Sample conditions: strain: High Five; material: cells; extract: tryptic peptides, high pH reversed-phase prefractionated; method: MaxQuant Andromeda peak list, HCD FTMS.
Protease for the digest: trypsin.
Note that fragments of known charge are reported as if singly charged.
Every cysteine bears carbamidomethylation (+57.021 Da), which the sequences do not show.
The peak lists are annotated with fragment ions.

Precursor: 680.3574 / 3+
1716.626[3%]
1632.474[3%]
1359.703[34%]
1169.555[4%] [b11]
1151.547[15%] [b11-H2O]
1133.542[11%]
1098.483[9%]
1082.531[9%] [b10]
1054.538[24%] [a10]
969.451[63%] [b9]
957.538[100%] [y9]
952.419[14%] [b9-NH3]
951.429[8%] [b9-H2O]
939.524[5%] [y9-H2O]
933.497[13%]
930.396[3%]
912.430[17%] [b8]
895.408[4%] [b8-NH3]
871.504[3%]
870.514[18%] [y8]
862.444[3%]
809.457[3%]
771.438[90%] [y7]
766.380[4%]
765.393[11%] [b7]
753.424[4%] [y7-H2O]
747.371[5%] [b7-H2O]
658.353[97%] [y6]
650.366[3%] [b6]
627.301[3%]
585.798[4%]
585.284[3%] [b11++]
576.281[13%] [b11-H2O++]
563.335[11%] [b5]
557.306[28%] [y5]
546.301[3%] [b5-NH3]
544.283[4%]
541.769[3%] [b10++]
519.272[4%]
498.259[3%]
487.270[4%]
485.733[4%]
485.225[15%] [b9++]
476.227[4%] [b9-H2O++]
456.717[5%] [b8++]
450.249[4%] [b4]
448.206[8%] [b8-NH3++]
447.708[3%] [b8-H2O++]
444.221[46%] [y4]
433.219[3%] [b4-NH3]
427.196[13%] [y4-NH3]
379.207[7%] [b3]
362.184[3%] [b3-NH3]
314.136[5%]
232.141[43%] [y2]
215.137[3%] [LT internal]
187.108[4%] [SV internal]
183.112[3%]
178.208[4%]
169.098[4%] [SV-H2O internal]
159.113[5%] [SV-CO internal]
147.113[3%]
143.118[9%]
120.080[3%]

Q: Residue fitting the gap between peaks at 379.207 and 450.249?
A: That is a gap of 71.042, so it matches alanine (A) (residue mass 71.037).

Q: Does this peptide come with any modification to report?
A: Yes, it is modified: oxidation on M8.

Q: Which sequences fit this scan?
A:
#1 QIHALSDM[Oxidation]GISVLTLPDGR: firm

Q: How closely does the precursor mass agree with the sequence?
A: The calculated value is m/z 680.3579, and the resulting error is -0.7 ppm.

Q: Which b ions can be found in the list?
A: b3, b4, b5, b6, b7, b8, b9, b10 and b11.

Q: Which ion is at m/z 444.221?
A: The peak at m/z 444.221 comes from y4, that is, the last 4 residues (PDGR), charge 1+.